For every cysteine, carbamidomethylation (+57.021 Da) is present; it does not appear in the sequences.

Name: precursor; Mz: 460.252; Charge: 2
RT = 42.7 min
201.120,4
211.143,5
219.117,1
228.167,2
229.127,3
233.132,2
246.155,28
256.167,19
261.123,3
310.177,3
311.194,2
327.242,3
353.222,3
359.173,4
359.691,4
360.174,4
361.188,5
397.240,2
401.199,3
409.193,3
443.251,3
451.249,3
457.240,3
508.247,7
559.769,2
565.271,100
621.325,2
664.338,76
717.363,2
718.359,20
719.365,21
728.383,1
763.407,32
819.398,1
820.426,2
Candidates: {"GVVVGFDAR": "99%"}
Modifications: none
Molecular formula: C41H66N12O12
Monoisotopic mass: 918.4923 Da
Order taken from the database: G1-V2, F6-D7, A8-R9
Identified fragments: 228.167 (a3+), 229.127 (y2-NH3+), 246.155 (y2+), 256.167 (b3+), 451.249 (precursor-H2O++), 508.247 (y4+), 565.271 (y5+), 664.338 (y6+), 763.407 (y7+)

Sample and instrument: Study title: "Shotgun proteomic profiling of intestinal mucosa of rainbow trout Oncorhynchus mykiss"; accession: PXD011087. Organism: Oncorhynchus mykiss. Sample details: material: posterior intestinal mucosa; treatment: Yersinia ruckeri biotype 1 (CSF007-82) bath exposure; time: 3 days post exposure; extract: FASP tryptic digest. The proteins had been digested by trypsin. Instrument | TripleTOF 5600.